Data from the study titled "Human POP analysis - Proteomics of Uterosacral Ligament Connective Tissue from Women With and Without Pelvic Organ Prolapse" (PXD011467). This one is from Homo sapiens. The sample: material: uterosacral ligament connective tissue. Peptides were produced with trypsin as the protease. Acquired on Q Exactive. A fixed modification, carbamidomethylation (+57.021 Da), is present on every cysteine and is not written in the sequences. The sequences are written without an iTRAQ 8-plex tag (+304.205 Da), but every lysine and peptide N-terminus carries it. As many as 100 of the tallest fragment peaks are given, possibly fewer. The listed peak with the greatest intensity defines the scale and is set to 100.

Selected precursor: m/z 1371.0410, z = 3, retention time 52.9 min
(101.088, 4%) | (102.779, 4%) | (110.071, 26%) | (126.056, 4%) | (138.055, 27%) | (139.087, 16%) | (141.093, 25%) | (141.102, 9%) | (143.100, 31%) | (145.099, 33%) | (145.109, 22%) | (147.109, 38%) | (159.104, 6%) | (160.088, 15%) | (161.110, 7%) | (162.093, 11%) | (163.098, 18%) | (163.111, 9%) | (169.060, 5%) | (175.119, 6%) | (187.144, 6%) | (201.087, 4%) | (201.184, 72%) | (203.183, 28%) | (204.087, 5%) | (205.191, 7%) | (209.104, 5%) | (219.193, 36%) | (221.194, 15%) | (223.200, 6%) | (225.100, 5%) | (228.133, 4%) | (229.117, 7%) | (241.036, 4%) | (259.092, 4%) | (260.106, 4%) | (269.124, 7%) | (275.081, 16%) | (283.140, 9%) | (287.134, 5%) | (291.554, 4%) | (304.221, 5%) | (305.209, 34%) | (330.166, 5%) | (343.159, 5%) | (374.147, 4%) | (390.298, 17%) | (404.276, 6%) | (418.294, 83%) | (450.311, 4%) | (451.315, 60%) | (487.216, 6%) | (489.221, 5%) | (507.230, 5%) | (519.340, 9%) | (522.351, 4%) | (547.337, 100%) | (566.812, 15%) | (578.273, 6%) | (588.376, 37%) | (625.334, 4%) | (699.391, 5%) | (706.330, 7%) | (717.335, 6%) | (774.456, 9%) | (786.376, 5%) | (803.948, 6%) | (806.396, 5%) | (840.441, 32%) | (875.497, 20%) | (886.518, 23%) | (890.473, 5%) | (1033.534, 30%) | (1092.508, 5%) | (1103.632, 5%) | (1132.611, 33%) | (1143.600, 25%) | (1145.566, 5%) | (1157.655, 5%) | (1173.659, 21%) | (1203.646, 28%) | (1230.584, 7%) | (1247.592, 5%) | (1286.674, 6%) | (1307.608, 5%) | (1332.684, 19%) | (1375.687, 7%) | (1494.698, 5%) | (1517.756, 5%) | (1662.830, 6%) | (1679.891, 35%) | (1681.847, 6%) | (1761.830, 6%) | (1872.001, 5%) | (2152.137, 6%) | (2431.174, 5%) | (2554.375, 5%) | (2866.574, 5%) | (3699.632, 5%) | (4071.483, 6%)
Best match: IEPSSSQVAEGQTLDLNCVVPGQSHAQVTWHK, probability 90%
Elemental formula: C164[13C]14H284N50[15N]2O57S
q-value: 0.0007
Neutral mass: 4110.101 Da
Order not fixed by the main ion series: P3-Q7, G11-Q12, T13-V20, P21-Q23, S24-H25, A26-V28
Annotated peaks: 547.337: b2 | 418.294: b1 | 451.315: y1 | 588.376: y2 | 1679.891: y12 | 305.209: whole tag | 1132.611: b8 | 840.441: y12(2+) | 1033.534: b7 | 1203.646: b9 | 110.071: immonium H | 1173.659: y7 | 875.497: y4 | 1332.684: b10 | 390.298: a1 | 275.081: int NC | 519.340: a2 | 774.456: y3 | 283.140: int PGQ | 269.124: int GQT-H2O | 229.117: int LD | 1681.847: y28-H2O(2+) | 1662.830: y12-NH3 | 699.391: y9(2+) | 1517.756: b12 | 209.104: int HA | 343.159: int DLN | 507.230: int PGQSH | 330.166: int TLD | 287.134: int GQT | 228.133: int QV | 201.087: int AE | 374.147: int NCV | 260.106: int CV